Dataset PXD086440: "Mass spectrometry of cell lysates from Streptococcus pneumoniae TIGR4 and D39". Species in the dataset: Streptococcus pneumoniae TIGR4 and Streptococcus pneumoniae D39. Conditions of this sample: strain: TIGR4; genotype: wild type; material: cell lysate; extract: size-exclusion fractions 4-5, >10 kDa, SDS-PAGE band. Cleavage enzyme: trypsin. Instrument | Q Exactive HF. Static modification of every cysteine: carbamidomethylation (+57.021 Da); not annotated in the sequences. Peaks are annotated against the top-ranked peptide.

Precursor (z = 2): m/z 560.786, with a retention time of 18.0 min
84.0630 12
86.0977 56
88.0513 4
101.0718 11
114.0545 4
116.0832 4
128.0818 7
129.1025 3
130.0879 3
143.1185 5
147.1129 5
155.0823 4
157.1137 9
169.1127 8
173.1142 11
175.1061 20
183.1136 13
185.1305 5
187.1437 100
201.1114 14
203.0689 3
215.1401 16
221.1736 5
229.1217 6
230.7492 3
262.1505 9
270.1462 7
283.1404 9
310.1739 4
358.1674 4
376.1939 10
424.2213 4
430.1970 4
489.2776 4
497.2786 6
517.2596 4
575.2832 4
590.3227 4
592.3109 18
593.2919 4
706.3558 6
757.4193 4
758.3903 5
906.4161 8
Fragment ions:
- y1 +K, 147.1129
- y2 +Y, 310.1739
- y3 +N, 424.2213
- y5 +PA, 592.3109
- y6 +N, 706.3558
- b2 +TI, 215.1401
- y1-H2O, 129.1025
- y1-NH3, 130.0879
- y5-NH3, 575.2832
- a2, 187.1437
- int IA, 185.1305
- int NPA, 283.1404
- immonium L/I, 86.0977
Match: TIAENPANYK
Estimated confidence: 99%
Modifications: none
Monoisotopic mass: 1119.5560 Da
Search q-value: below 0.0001
Taxon: Streptococcus pneumoniae
Neutral mass: 1119.557 Da
Residues the ladder does not order: T1-I2, A3-E4, P6-A7